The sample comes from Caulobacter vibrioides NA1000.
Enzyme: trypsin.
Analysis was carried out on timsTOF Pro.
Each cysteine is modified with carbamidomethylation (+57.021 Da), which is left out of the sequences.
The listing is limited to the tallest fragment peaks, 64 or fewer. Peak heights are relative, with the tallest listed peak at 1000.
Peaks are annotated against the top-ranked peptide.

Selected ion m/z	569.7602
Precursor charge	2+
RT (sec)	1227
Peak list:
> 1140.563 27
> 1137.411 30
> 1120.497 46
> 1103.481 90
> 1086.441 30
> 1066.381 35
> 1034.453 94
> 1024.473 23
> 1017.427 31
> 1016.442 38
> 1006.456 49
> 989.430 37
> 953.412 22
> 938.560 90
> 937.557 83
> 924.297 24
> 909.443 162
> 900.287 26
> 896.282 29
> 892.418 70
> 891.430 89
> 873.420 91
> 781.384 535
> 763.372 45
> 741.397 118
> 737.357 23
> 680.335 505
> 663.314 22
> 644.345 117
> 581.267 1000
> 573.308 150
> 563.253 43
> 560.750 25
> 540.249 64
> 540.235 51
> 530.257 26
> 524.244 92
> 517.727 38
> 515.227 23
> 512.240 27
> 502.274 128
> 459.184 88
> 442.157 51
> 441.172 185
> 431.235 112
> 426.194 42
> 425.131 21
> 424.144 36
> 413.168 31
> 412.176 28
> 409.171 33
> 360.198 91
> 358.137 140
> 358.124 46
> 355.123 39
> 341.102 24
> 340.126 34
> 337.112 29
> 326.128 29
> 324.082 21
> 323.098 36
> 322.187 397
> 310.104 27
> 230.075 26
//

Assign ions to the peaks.
322.187 is y2 | 524.244 is y4 | 581.267 is y5 | 680.335 is y6 | 781.384 is y7 | 909.443 is y8 | 1024.473 is y9 | 230.075 is b2 | 358.137 is b3 | 459.184 is b4 | 563.253 is y5-18 | 663.314 is y6-17 | 763.372 is y7-18 | 891.430 is y8-18 | 892.418 is y8-17 | 1006.456 is y9-18 | 340.126 is b3-18 | 441.172 is b4-18 | 442.157 is b4-17 | 540.235 is b5-18 | 560.750 is p-18^2

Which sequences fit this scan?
{"NDQTVGSDFR": 0.99}

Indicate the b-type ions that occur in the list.
b2, b3 and b4.

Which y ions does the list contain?
y2, y4, y5, y6, y7, y8 and y9.

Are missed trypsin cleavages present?
No missed sites.

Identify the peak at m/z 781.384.
m/z 781.384: y7, the last 7 residues (TVGSDFR), charge 1+.